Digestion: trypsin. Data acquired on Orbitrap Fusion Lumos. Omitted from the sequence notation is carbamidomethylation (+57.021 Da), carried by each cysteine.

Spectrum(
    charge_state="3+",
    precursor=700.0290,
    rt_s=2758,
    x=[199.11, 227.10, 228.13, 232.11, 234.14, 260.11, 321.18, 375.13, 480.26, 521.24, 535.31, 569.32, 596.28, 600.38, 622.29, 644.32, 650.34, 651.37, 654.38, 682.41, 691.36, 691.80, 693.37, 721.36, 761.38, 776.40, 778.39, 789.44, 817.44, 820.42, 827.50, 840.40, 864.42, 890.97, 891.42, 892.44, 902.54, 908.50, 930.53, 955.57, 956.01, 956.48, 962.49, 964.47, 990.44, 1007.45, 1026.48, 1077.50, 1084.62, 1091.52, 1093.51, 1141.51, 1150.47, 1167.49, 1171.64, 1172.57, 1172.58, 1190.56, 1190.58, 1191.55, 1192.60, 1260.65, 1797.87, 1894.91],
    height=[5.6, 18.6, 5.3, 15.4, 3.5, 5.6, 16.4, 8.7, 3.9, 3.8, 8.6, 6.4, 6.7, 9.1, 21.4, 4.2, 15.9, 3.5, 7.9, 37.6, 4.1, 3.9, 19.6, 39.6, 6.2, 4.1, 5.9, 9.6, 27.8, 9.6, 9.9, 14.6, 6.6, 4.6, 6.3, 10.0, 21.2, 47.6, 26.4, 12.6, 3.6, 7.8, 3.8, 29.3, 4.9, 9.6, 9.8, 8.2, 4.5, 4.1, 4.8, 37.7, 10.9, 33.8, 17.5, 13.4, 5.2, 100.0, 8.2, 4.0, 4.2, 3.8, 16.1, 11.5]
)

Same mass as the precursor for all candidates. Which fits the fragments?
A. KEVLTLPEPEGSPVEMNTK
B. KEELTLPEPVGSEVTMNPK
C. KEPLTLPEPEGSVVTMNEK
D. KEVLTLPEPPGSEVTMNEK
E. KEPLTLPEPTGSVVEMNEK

Choose C, KEPLTLPEPEGSVVTMNEK.

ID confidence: 99%
Fragment annotation:
908.50 → b8
721.36 → y6
682.41 → b6
964.47 → y9
622.29 → y5
1172.57 → y11-H2O
820.42 → y7
1190.58 → y11
569.32 → b5
1093.51 → y10
1260.65 → b12-H2O
521.24 → y4
651.37 → internal PLTLPE
Apparently also in the isolation window: CVDWM[Oxidation]GGVGFTR (2+), giving b2 260.11, b3 375.13, y4 480.26, y7 693.37, y8 840.40, y9 1026.48, y10 1141.51